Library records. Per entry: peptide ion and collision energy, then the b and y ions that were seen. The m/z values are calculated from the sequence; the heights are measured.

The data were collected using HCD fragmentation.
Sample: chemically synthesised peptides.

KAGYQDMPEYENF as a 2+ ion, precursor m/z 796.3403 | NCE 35
794.350:1.00 b7
166.086:0.81 y1
1020.445:0.80 b9
280.129:0.49 y2
663.310:0.38 b6
548.283:0.20 b5
1312.551:0.15 b11
1183.509:0.13 b10
798.330:0.12 y6
257.161:0.09 b3
200.139:0.09 b2

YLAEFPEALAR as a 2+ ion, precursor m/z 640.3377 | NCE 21
656.373:1.00 y6
277.155:0.82 b2
1003.521:0.82 y9
803.441:0.47 y7
477.234:0.30 b4
624.303:0.29 b5
932.484:0.29 y8
348.192:0.27 b3
502.264:0.12 y9(2+)
402.224:0.07 y7(2+)
558.806:0.06 y10(2+)
559.320:0.05 y5
246.156:0.05 y2
328.690:0.03 y6(2+)
1116.605:0.02 y10
430.277:0.02 y4
359.240:0.02 y3
175.119:0.02 y1
1034.519:0.01 b9
921.435:0.01 b8
466.745:0.01 y8(2+)
721.356:0.01 b6
1105.556:0.01 b10
850.398:0.01 b7

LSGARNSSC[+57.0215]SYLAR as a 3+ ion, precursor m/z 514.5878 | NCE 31
714.836:1.00 y13(2+)
671.320:0.61 y12(2+)
609.336:0.11 y5
201.123:0.09 b2
769.366:0.07 y6
175.119:0.06 y1
642.809:0.05 y11(2+)
522.303:0.05 y4
359.240:0.05 y3
246.156:0.04 y2
773.390:0.03 b8
607.291:0.02 y10(2+)
856.398:0.01 y7

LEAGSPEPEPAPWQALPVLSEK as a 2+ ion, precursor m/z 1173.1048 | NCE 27
672.393:1.00 y6
944.496:0.60 y17(2+)
1435.794:0.42 y13
831.448:0.41 y15(2+)
1267.704:0.34 y11
1661.890:0.34 y15
684.320:0.31 b7
363.187:0.25 y3
476.271:0.19 y4
910.415:0.18 b9
458.225:0.16 b5
785.477:0.15 y7
1078.505:0.13 b11
718.401:0.13 y13(2+)
856.514:0.12 y8
1887.985:0.09 y17
243.134:0.09 b2
1673.817:0.08 b16
988.012:0.07 y18(2+)
984.572:0.07 y9
1052.042:0.05 y20(2+)
1016.523:0.05 y19(2+)
276.155:0.04 y2
555.277:0.04 b6
147.113:0.04 y1
314.171:0.04 b3
634.356:0.04 y11(2+)
781.373:0.03 b8
1338.742:0.03 y12
575.340:0.03 y5
1560.733:0.03 b15
1361.637:0.02 b13
1564.837:0.02 y14
1489.696:0.02 b14
1170.652:0.02 y10
895.970:0.02 y16(2+)
1790.932:0.01 y16
1869.938:0.01 b18

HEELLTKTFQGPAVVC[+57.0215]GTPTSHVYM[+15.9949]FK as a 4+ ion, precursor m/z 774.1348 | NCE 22
563.273:1.00 y9(2+)
267.109:0.79 b2
776.412:0.66 b14(2+)
1125.540:0.62 y9
905.437:0.61 y16(2+)
825.946:0.56 b15(2+)
722.323:0.52 y12(2+)
943.143:0.45 y25(3+)
933.948:0.44 y17(2+)
723.367:0.44 b6
642.833:0.43 b11(2+)
771.858:0.43 y13(2+)
614.322:0.42 b10(2+)
509.235:0.38 b4
622.320:0.33 b5
604.280:0.28 y4
642.308:0.27 y11(2+)
550.293:0.26 b9(2+)
396.151:0.25 b3
147.113:0.22 y1
476.759:0.20 b8(2+)
623.317:0.19 b17(3+)
420.707:0.18 y6(2+)